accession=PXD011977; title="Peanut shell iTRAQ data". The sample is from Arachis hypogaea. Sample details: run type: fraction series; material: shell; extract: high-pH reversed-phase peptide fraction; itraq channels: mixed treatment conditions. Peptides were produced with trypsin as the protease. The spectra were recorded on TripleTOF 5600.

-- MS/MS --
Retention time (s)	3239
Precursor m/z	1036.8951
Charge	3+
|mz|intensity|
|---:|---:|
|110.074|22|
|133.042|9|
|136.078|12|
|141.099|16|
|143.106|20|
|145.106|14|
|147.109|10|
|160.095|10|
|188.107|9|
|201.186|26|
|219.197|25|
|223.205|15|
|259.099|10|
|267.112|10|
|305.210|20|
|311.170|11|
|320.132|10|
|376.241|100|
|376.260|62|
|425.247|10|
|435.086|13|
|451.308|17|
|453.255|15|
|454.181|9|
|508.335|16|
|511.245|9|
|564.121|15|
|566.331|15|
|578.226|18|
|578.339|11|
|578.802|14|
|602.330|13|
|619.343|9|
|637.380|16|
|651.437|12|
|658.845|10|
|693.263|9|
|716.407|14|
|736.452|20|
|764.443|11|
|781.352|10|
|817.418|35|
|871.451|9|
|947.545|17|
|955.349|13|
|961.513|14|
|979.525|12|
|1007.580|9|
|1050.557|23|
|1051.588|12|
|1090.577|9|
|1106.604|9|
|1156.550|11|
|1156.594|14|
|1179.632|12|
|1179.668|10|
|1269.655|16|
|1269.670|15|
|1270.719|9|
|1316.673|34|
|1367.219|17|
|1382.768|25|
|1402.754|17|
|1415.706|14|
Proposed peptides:
1) (itraq8)-APENTPAGGGLLVVIVHEAQDVEGK(itraq8) (90%)
PTMs: an iTRAQ 8-plex tag on the N-terminus and an iTRAQ 8-plex tag on K25; Calculated mass: 3107.7076 Da; Bonds covered: 11 of 24; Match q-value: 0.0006; Protein's organism: Arachis hypogaea
Labelled peaks: 110.074 is Imm-H | 305.210 is cleaved tag | 508.335 is y2 | 637.380 is y3 | 658.845 is y9++ | 736.452 is y4 | 961.513 is y6-H2O | 979.525 is y6 | 1050.557 is y7 | 1156.594 is b10 | 1179.632 is y8 | 1269.670 is b11 | 1316.673 is y9 | 1367.219 is y24++ | 1382.768 is b12